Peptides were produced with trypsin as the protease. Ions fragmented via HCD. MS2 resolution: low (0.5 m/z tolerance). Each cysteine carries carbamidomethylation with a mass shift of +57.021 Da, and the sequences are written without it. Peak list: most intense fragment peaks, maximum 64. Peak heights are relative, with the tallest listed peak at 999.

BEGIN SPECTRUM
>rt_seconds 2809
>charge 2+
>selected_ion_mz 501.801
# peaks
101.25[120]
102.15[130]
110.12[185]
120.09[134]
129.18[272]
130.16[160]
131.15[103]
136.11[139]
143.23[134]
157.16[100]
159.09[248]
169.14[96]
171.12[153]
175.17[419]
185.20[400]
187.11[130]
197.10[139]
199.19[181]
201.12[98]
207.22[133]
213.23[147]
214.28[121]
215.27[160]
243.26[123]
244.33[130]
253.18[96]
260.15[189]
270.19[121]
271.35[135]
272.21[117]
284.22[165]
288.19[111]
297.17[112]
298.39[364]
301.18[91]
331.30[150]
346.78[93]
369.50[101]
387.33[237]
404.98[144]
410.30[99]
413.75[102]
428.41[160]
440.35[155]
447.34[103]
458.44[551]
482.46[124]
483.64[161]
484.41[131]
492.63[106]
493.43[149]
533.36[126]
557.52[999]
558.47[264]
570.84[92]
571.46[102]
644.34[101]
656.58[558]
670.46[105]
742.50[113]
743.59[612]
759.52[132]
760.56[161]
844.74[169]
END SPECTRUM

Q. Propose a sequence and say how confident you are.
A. TGTSVVAVIR
Estimated probability: 99%
Other candidates: none found

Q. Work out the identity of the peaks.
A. 157.16 = y1-H2O, 159.09 = b2, 175.17 = y1, 260.15 = b3, 288.19 = y2, 387.33 = y3, 428.41 = b5-H2O, 440.35 = y4-H2O, 458.44 = y4, 557.52 = y5, 558.47 = y5 isotope, 656.58 = y6, 743.59 = y7, 844.74 = y8

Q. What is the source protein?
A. RCK C-terminal domain-containing protein (DR_1148, Q9RV81), residues 124 to 133.

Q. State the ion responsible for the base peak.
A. m/z 557.52 is y5: the last 5 residues (VAVIR), charge 1+.

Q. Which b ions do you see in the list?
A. b2 and b3.

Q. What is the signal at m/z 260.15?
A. The m/z 260.15 peak is b3, meaning the first 3 residues (TGT), charge 1+.